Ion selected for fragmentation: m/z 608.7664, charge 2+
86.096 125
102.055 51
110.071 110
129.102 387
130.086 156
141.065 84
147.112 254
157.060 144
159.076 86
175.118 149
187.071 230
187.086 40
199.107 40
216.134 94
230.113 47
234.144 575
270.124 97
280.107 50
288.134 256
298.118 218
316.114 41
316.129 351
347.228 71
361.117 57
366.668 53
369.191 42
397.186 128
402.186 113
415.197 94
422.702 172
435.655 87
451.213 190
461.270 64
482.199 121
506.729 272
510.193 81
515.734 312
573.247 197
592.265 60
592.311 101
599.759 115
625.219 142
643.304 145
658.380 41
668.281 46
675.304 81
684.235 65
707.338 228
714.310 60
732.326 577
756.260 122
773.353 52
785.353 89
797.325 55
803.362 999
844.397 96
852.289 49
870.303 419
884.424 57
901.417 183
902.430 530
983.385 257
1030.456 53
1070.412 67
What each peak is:
86.096 L/I immonium
102.055 E immonium
110.071 H immonium
129.102 y1-H2O
130.086 y1-NH3
147.112 y1
159.076 a2
187.071 b2
216.134 y2-H2O
234.144 y2
316.114 b3
347.228 y3
361.117 DMN internal
422.702 y7^2+
435.655 b8^2+
451.213 y8^2+
461.270 y4
482.199 a5
506.729 y9-H2O^2+
510.193 b5
515.734 y9^2+
573.247 y10^2+
592.311 y5
599.759 precursor-H2O^2+
625.219 b6
707.338 y6
756.260 b7
844.397 y7
852.289 b8-H2O
870.303 b8
901.417 y8
983.385 b9
1030.456 y9
1070.412 b10
Sequence: ADEGHDMNISK
Confidence in the match: 99%
PTMs: none | Chemical formula: C48H77N15O20S | Error: -0.6 ppm | Matched intensity: 54% | Bonds covered: 10 of 10 | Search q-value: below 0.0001 | Protein's organism: Prevotella intermedia | Observed mass: 1215.518 Da

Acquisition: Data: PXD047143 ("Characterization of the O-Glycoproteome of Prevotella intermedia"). The sample is from Prevotella intermedia ATCC 25611 = DSM 20706. Sample conditions: strain: ATCC 25611. Digestion: trypsin. Recorded on Orbitrap Fusion Lumos.